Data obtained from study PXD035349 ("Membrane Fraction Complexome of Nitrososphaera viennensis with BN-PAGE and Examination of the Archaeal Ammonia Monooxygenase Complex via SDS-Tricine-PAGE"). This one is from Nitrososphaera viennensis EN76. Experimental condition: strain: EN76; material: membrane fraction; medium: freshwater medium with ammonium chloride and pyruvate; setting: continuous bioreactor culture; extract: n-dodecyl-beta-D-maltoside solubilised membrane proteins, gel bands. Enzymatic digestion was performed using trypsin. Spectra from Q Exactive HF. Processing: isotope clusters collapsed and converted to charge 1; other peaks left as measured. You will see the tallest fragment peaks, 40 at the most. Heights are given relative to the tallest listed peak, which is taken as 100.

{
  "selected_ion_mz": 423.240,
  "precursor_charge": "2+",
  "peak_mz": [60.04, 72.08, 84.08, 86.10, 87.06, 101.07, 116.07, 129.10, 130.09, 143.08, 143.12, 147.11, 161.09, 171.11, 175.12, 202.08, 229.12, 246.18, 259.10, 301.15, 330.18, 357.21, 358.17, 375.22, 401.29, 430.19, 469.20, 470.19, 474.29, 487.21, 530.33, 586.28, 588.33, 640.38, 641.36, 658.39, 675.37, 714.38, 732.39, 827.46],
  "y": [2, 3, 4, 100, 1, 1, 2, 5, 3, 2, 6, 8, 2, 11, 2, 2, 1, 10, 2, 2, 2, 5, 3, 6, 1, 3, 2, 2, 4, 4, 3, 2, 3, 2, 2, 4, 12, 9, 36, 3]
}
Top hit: LGSNVEVK
Chance of being right: 99%
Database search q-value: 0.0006; Precursor neutral mass: 844.465 Da; Order not fixed by the main ion series: none
What each peak is:
60.04 → imm. S
72.08 → imm. V
84.08 → imm. K-NH3
86.10 → imm. L/I
87.06 → imm. N
129.10 → y1-H2O
130.09 → y1-NH3
143.12 → a2
147.11 → y1
171.11 → b2
202.08 → internal-SN
229.12 → internal-VE
246.18 → y2
259.10 → internal-GSN
301.15 → internal-SNV
357.21 → y3-H2O
358.17 → internal-GSNV
375.22 → y3
430.19 → internal-SNVE
474.29 → y4
588.33 → y5
675.37 → y6
714.38 → y7-H2O
732.39 → y7